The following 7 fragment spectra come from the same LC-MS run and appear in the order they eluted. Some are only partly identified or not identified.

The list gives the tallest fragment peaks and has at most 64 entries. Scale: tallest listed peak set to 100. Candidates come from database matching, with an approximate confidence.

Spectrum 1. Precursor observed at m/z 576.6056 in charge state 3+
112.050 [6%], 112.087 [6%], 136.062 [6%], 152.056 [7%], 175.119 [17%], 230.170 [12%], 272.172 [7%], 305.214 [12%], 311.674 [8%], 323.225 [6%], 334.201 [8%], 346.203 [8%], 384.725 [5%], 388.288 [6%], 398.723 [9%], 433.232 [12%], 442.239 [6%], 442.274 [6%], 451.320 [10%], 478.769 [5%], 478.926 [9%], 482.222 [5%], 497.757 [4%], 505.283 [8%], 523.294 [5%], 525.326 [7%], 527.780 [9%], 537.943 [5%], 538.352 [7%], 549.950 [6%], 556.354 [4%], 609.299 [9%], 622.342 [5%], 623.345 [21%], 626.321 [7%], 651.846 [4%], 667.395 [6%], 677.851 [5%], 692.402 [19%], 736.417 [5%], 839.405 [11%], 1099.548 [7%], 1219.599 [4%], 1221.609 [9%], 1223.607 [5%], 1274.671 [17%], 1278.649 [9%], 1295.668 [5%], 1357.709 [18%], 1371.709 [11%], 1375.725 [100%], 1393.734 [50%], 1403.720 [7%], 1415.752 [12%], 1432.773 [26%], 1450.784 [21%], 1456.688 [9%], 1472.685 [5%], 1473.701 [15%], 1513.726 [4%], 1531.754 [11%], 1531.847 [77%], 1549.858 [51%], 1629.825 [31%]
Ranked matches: {"[TMTpro]-HRS[Phospho]ESES[Phospho]K[TMTpro]": 0.50, "[TMTpro]-HRS[Phospho]ES[Phospho]ESK[TMTpro]": 0.40}
Localization is not certain.
What each peak is (first sequence): [(451.320, "y1 +K[TMTpro]"), (482.222, "y5++"), (442.274, "b1 +[TMTpro]-H"), (736.417, "y4-H3PO4"), (433.232, "y5-H3PO4++"), (667.395, "b3-H3PO4"), (334.201, "b3-H3PO4++"), (398.723, "b4-H3PO4++"), (442.239, "b5-H3PO4++"), (112.087, "imm. R-NH3"), (305.214, "tag ion")]

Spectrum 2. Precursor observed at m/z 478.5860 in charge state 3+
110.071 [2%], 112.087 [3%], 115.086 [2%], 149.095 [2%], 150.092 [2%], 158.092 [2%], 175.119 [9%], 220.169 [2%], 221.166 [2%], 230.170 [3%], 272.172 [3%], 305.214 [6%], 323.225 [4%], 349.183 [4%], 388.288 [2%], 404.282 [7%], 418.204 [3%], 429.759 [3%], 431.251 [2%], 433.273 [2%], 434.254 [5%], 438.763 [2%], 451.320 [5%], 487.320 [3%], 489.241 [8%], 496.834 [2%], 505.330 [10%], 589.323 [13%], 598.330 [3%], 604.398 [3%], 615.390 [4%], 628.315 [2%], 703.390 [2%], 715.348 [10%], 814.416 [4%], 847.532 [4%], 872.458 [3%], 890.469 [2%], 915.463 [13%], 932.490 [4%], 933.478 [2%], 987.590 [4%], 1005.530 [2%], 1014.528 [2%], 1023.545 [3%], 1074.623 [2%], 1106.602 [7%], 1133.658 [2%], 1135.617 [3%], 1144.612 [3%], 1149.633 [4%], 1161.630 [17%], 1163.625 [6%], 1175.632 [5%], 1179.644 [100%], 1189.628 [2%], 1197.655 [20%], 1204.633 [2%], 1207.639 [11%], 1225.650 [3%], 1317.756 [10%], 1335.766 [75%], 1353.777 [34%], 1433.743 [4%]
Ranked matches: {"[TMTpro]-VTVSRAS[Phospho]SSR": 0.85, "anything else": 0.15}
Elemental formula: C49[13C]7H102N17[15N]2O22P
Calculated monoisotopic mass: 1432.7360 Da
Bonds covered: 6 of 9
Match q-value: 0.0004
Order not fixed by the main ion series: S4-R5, A6-S7
What each peak is: [(175.119, "y1 +R"), (349.183, "y3 +SS"), (404.282, "b1 +[TMTpro]-V"), (505.330, "b2 +T"), (604.398, "b3 +V"), (847.532, "b5 +SR"), (158.092, "y1-NH3"), (418.204, "y4-H3PO4"), (489.241, "y5-H3PO4"), (932.490, "y9-H3PO4"), (487.320, "b2-H2O"), (987.590, "b7-H3PO4"), (1074.623, "b8-H3PO4"), (1433.743, "precursor"), (112.087, "imm. R-NH3"), (305.214, "tag ion")]

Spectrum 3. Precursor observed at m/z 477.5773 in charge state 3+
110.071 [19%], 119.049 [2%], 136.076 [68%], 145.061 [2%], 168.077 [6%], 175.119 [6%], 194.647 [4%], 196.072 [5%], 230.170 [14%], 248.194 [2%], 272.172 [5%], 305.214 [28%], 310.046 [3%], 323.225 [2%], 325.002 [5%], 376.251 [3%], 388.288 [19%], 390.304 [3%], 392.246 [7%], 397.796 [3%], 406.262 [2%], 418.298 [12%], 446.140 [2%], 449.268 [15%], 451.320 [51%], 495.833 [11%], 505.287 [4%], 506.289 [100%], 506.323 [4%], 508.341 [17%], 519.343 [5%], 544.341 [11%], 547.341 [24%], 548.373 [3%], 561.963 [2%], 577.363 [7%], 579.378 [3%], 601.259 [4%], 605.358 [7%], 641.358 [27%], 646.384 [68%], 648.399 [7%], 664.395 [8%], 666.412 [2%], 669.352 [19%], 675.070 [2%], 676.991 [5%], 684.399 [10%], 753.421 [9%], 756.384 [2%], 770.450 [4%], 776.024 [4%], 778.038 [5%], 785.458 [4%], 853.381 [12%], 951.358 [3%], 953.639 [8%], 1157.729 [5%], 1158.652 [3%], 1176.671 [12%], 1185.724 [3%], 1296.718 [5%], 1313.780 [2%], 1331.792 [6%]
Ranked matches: {"[TMTpro]-SGGYSS[Phospho]GK[TMTpro]": 0.95}
Elemental formula: C46[13C]14H98N11[15N]4O22P
Calculated monoisotopic mass: 1429.7100 Da
Bonds covered: 7 of 7
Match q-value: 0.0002
Order not fixed by the main ion series: none
What each peak is: [(451.320, "y1 +K[TMTpro]"), (508.341, "y2 +G"), (392.246, "b1 +[TMTpro]-S"), (449.268, "b2 +G"), (506.289, "b3 +G"), (669.352, "b4 +Y"), (756.384, "b5 +S"), (577.363, "y3-H3PO4"), (664.395, "y4-H3PO4"), (641.358, "a4"), (136.076, "imm. Y"), (305.214, "tag ion")]

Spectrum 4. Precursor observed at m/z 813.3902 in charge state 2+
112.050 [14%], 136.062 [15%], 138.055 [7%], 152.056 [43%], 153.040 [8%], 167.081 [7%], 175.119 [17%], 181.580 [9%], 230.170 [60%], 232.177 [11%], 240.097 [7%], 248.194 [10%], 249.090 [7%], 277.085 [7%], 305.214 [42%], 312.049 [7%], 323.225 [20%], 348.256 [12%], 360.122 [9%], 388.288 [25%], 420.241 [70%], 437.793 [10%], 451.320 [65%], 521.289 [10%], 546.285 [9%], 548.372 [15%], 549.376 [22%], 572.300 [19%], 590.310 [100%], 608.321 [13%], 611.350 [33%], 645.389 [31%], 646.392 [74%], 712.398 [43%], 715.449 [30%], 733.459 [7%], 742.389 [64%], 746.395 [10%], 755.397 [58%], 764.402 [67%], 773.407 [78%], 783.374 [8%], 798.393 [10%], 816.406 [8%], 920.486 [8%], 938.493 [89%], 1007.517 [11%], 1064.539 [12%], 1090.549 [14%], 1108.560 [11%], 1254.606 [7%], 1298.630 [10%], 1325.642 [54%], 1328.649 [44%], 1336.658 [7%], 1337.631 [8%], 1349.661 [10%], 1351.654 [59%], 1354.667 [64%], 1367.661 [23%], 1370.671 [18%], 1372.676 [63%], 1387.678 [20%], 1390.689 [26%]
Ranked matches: {"[TMTpro]-DTS[Phospho]PETC[Carbamidomethyl]K[TMTpro]": 0.99}
Elemental formula: C52[13C]14H111N12[15N]4O26PS
Calculated monoisotopic mass: 1624.7665 Da
Bonds covered: 6 of 7
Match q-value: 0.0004
Order not fixed by the main ion series: P4-E5
What each peak is: [(451.320, "y1 +K[TMTpro]"), (611.350, "y2 +C[Carbamidomethyl]"), (712.398, "y3 +T"), (938.493, "y5 +PE"), (420.241, "b1 +[TMTpro]-D"), (521.289, "b2 +T"), (920.486, "y5-H2O"), (1007.517, "y6-H3PO4"), (1108.560, "y7-H3PO4"), (590.310, "b3-H3PO4"), (816.406, "b5-H3PO4"), (764.402, "precursor-H3PO4++"), (305.214, "tag ion")]

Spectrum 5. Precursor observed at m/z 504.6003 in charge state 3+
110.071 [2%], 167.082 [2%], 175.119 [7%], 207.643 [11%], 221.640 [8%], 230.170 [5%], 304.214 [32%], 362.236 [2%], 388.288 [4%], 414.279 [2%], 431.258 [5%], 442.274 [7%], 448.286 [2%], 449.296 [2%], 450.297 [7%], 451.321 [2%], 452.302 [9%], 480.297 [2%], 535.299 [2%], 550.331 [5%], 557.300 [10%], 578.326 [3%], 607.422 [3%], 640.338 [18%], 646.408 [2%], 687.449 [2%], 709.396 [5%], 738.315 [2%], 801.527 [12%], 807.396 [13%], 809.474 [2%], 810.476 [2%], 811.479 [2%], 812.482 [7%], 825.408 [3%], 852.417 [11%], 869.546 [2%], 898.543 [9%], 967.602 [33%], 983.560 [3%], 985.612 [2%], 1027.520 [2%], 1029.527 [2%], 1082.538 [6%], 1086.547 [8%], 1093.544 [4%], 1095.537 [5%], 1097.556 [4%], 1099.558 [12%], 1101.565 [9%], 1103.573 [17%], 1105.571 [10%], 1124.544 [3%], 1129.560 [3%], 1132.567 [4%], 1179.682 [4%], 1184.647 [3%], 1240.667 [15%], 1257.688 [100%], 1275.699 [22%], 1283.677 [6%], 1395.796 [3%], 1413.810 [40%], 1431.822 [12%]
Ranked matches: {"[TMTpro]-GS[Phospho]FNDK[TMTpro]R": 0.90}
Elemental formula: C50[13C]14H105N14[15N]4O21P
Calculated monoisotopic mass: 1510.7790 Da
Bonds covered: 4 of 6
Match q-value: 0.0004
Order not fixed by the main ion series: F3-D5
What each peak is: [(175.119, "y1 +R"), (607.422, "y2 +K[TMTpro]"), (304.214, "y2++"), (983.560, "y5 +FND"), (362.236, "b1 +[TMTpro]-G"), (431.258, "b2-H3PO4"), (578.326, "b3-H3PO4"), (807.396, "b5-H3PO4")]

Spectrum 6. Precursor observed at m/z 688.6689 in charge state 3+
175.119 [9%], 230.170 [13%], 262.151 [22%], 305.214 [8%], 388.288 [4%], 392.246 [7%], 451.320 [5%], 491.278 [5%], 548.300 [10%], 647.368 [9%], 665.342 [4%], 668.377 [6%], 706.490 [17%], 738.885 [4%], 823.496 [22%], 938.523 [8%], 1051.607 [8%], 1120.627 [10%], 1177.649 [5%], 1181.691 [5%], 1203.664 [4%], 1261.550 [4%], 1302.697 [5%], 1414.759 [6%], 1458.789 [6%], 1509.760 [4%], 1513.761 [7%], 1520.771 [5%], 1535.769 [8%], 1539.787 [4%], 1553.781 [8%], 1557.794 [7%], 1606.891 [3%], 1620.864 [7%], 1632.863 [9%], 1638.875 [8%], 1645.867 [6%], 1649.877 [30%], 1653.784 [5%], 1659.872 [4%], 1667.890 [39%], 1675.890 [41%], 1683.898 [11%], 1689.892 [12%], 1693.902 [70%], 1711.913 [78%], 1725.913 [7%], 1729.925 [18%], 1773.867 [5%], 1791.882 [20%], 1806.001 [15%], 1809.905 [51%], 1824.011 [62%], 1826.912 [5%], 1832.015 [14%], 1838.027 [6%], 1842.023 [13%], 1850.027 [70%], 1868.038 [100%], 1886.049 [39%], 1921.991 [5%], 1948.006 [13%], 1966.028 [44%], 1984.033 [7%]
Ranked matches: {"[TMTpro]-SS[Phospho]SVTS[Phospho]IDK[TMTpro]ESR": 0.45, "[TMTpro]-SSS[Phospho]VTS[Phospho]IDK[TMTpro]ESR": 0.25, "[TMTpro]-SS[Phospho]SVT[Phospho]SIDK[TMTpro]ESR": 0.10, "[TMTpro]-SSSVT[Phospho]S[Phospho]IDK[TMTpro]ESR": 0.05, "anything else": 0.15}
Localization is not certain.
What each peak is (first sequence): [(175.119, "y1 +R"), (262.151, "y2 +S"), (823.496, "y4 +K[TMTpro]E"), (938.523, "y5 +D"), (1051.607, "y6 +I"), (392.246, "b1 +[TMTpro]-S"), (1120.627, "y7-H3PO4"), (548.300, "b3-H3PO4"), (647.368, "b4-H3PO4"), (305.214, "tag ion")]

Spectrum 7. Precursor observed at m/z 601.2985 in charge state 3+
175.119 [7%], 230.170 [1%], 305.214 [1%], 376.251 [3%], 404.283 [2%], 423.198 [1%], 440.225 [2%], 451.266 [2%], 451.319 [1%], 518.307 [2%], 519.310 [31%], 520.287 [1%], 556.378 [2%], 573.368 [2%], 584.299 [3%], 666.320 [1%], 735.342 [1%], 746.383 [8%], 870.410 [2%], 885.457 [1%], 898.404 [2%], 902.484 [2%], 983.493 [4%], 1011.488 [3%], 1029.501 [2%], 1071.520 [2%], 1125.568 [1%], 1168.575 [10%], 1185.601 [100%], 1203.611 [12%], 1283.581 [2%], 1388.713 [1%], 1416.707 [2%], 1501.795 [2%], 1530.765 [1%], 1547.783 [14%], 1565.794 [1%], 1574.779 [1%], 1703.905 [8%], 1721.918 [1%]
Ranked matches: {"[TMTpro]-VDPGERPES[Phospho]YLR": 0.99}
Elemental formula: C69[13C]7H122N19[15N]2O27P
Calculated monoisotopic mass: 1800.8732 Da
Bonds covered: 4 of 11
Order not fixed by the main ion series: P3-S9, Y10-L11
What each peak is: [(175.119, "y1 +R"), (451.266, "y3 +YL"), (1283.581, "y10"), (404.283, "b1 +[TMTpro]-V"), (519.310, "b2 +D"), (520.287, "y4-H3PO4"), (746.383, "y6-H3PO4"), (902.484, "y7-H3PO4"), (1185.601, "y10-H3PO4"), (584.299, "b8-NH3++"), (1416.707, "b10-H3PO4"), (440.225, "int PGER"), (666.320, "int PGERPE"), (305.214, "tag ion")]

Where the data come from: Sample source (organism): Mus musculus. Experimental condition: material: chondrocytes; extract: phosphopeptide enriched (Fe-NTA); fraction: 10. Digestion enzyme: trypsin. For these measurements the instrument was Orbitrap Fusion Lumos.